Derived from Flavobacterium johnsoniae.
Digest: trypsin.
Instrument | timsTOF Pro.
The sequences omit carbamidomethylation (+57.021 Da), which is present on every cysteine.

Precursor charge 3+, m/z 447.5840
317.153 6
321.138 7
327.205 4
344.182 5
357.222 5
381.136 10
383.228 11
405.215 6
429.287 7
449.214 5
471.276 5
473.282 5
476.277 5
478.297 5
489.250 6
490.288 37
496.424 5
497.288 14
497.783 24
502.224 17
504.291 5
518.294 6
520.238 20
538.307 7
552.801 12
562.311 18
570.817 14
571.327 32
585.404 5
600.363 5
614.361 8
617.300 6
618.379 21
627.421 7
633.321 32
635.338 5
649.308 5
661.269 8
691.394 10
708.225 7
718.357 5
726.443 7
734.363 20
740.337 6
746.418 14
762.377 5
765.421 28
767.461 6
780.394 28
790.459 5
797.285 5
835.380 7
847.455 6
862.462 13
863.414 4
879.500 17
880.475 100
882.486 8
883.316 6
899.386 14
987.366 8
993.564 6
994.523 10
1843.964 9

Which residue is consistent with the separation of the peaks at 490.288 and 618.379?
The peaks are 128.091 apart, matching lysine (K) with residue mass 128.095.

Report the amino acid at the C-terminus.
Lysine, written K.

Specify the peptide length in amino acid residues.
Residue count: 11.

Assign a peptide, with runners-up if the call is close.
SIFLDFKEITK - almost certain

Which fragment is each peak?
- 880.475: y7
- 490.288: y4
- 618.379: y5
- 520.238: int DFKE
- 562.311: y9-17^2
- 570.817: y9^2
- 497.288: y8^2
- 862.462: y7-18
- 383.228: y6^2
- 405.215: int FKE
- 518.294: int FKEI
- 993.564: y8
- 344.182: int EIT
- 600.363: y5-18

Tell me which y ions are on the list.
y4, y5, y6, y7, y8 and y9.

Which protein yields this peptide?
Protoheme IX farnesyltransferase (ctaB, A5FJD0), residues 12 to 22.